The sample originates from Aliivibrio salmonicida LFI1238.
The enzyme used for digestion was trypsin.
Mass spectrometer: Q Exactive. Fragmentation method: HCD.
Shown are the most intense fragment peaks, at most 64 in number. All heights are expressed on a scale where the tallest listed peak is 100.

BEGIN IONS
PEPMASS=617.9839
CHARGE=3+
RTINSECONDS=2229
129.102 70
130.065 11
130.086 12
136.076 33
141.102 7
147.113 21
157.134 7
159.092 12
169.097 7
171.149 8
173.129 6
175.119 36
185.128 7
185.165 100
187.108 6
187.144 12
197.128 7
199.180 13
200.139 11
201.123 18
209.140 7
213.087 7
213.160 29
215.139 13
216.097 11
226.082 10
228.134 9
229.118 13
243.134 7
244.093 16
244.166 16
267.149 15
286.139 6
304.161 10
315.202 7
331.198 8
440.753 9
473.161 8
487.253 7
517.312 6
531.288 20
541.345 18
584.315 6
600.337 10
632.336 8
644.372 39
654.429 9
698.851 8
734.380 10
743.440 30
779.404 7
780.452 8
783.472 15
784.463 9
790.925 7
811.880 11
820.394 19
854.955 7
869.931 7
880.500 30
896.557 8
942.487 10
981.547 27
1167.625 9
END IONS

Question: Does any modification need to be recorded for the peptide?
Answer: Negative.

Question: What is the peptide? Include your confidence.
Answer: IVNENDWTHVINIER
Estimated probability: 0.99
Next best: none close

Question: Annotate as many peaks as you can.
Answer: y1 (175.12), y2 (304.16), y4 (531.29), y5 (644.37), y6 (743.44), y7 (880.50), y7(2+) (440.75), y8 (981.55), y9 (1167.63), y9(2+) (584.32), y11(2+) (698.85), y13(2+) (820.39), y14(2+) (869.93), b2 (213.16), y13-17(2+) (811.88), a2 (185.17), internal IN-28 (200.14), internal IE-28 (215.14), internal NE-28 (216.10), internal NE-18 (226.08), internal IN (228.13), internal IE (243.13), internal NE (244.09), internal NEND (473.16), immonium W (159.09)

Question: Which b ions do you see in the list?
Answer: b2.

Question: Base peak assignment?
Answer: The ion a2 accounts for m/z 185.165: the first 2 residues (IV), charge 1+, minus CO.